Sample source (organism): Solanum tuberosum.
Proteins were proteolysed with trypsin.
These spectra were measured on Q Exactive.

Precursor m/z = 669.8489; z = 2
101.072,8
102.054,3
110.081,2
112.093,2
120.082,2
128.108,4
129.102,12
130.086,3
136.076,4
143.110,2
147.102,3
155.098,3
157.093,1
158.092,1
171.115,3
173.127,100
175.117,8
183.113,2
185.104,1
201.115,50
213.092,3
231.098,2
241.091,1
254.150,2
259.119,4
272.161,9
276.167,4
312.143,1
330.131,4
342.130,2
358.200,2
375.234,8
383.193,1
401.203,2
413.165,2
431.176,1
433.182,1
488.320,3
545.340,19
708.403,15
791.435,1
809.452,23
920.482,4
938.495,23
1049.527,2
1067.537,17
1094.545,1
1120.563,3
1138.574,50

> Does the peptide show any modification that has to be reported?
No, none.

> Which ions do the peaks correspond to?
175.12 = y(1) +R | 276.17 = y(2) +T | 375.23 = y(3) +V | 488.32 = y(4) +I | 545.34 = y(5) +G | 708.40 = y(6) +Y | 809.45 = y(7) +T | 938.50 = y(8) +E | 1067.54 = y(9) +E | 1138.57 = y(10) +A | 272.16 = b(3) +TVA | 401.20 = b(4) +E | 158.09 = y(1)-NH3 | 791.44 = y(7)-H2O | 920.48 = y(8)-H2O | 1049.53 = y(9)-H2O | 1120.56 = y(10)-H2O | 183.11 = b(2)-H2O | 254.15 = b(3)-H2O | 383.19 = b(4)-H2O | 173.13 = a(2) | 231.10 = internal-ET | 330.13 = internal-AEE | 431.18 = internal-AEET | 102.05 = immonium E | 136.08 = immonium Y

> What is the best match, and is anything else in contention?
TVAEETYGIVTR [secure]

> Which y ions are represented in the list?
y1, y2, y3, y4, y5, y6, y7, y8, y9 and y10.

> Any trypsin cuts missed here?
No.